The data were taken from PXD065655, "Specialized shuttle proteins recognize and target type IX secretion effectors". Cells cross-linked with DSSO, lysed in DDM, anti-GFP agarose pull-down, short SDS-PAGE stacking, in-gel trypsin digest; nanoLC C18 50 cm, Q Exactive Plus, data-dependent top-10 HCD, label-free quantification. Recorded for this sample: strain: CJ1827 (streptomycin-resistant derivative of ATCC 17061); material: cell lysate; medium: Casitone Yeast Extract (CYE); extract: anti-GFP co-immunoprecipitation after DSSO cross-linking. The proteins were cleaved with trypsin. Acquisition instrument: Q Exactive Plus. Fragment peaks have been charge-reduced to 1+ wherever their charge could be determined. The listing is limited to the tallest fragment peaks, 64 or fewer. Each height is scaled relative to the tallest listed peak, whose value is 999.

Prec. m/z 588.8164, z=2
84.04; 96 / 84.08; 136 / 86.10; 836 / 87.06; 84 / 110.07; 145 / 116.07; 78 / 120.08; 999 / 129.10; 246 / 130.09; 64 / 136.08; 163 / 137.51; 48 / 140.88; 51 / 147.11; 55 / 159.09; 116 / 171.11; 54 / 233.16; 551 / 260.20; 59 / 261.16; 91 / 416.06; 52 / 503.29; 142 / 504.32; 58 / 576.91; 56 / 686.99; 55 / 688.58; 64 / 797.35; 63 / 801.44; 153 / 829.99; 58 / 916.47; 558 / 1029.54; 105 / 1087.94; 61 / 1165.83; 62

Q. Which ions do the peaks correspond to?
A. y(1) +K (147.11); y(2) +L (260.20); y(4) +NE (503.29); y(7) +GQI (801.44); y(8) +D (916.47); b(2) +FL (261.16); y(1)-H2O (129.10); y(1)-NH3 (130.09); a(2) (233.16); imm. E-H2O (84.04); imm. K-NH3 (84.08); imm. L/I (86.10); imm. N (87.06); imm. F (120.08)

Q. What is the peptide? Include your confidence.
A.
- FLDGQINELK [0.99]

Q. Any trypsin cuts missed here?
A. Zero.